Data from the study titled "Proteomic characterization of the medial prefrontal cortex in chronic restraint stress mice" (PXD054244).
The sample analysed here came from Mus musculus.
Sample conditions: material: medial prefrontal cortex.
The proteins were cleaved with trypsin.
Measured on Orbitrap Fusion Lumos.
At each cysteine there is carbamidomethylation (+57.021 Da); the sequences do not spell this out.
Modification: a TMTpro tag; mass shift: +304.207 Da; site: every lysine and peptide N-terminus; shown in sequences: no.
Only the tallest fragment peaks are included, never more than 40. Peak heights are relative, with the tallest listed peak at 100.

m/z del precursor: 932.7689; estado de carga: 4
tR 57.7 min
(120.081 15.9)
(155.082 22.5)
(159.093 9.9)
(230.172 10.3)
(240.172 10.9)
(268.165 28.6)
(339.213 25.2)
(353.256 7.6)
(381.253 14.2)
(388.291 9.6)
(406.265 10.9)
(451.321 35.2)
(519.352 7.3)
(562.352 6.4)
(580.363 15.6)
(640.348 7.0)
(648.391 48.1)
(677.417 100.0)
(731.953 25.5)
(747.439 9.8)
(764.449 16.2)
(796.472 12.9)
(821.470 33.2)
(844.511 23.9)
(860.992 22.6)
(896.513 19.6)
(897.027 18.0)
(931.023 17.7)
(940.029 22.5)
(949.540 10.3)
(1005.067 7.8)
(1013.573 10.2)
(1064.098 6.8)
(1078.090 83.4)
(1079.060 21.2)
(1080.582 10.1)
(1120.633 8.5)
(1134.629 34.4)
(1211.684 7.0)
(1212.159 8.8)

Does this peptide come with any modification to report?
No modifications to list.

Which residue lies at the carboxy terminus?
Lysine [K].

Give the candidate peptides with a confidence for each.
TLEPVWKEEASFELPGLLMQGSPEK [secure]

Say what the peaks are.
677.417 y_3, 1078.090 b_13(2+), 648.391 b_3, 451.321 y_1, 1134.629 b_14(2+), 821.470 y_5, 268.165 internal-LPG, 731.953 b_7(2+), 339.213 y_3(2+), 844.511 b_5, 860.992 b_9(2+), 155.082 internal-PG, 940.029 b_11(2+), 896.513 b_10(2+), 931.023 b_11-18(2+), 764.449 y_4, 120.081 imm F, 580.363 y_2, 381.253 internal-LPGL, 796.472 b_8(2+), 406.265 b_1, 949.540 y_6, 1013.573 b_12(2+), 1080.582 y_7, 159.093 imm W, 519.352 b_2, 640.348 internal-PGLLMQ, 562.352 y_2-18